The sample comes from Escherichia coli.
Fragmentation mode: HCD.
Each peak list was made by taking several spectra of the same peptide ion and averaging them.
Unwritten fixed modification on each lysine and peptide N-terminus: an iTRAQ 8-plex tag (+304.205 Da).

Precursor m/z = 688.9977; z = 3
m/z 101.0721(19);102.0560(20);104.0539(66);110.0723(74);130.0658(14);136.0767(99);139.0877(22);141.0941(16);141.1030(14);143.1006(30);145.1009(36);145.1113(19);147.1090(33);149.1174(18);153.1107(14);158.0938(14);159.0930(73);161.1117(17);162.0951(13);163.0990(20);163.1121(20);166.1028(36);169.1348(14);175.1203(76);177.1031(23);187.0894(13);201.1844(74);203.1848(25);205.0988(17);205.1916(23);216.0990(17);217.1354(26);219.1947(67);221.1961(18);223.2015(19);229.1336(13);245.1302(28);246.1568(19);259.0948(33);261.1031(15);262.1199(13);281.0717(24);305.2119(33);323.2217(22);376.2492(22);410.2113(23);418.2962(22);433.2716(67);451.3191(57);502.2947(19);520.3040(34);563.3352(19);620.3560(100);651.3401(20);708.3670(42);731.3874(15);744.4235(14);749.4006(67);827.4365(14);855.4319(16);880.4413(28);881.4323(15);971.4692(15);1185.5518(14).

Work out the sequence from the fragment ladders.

Precursor: m/z 688.9977; charge: 3+; neutral mass: 2063.971 Da.

The y ladder begins at 19.018 (water plus a proton) and is read from the C-terminus:
y1 175.1203: +156.1025 = R
y2 246.1568: +71.0365 = A
y ion 563.3352: +317.1784 = residues not identified by this step
y ion 620.3560: +57.0208 = G
y ion 749.4006: +129.0446 = E
y ion 880.4413: +131.0407 = M
The gap from the last y ion to the whole peptide (MH+) is 1184.54, which corresponds to residues not identified by this step

b series | from N-terminus | start H+ (1.007):
b1 433.2716: +432.2643 = Q with the terminal +304.21
b2 520.3040: +87.0324 = S
b3 651.3401: +131.0361 = M
b4 708.3670: +57.0269 = G
b5 855.4319: +147.0649 = F
b ion 1185.5518: +330.1199 = residues not identified by this step

Reading, N- to C-terminus: QSMGF[gap 330.1199]MEG[gap 317.1784]AR (unresolved stretches are given as masses).

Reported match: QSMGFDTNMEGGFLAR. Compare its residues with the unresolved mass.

DTN accounts for the 330.1199 gap (calc. 330.118).
GFL accounts for the 317.1784 gap (calc. 317.174).
The whole peptide comes to 2063.971 Da, against 2063.971 measured.

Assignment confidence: 0.99
Ions assigned:
620.3560	y6
175.1203	y1
749.4006	y7
433.2716	b1
104.0539	imm M
708.3670	b4
520.3040	b2
305.2119	whole tag
880.4413	y8
102.0560	imm E
651.3401	b3
502.2947	b2-H2O
101.0721	imm Q
246.1568	y2
563.3352	y5
855.4319	b5
731.3874	y7-H2O
881.4323	y8 isotope
158.0938	y1-NH3
827.4365	a5
1185.5518	b8
262.1199	GGF internal
229.1336	y2-NH3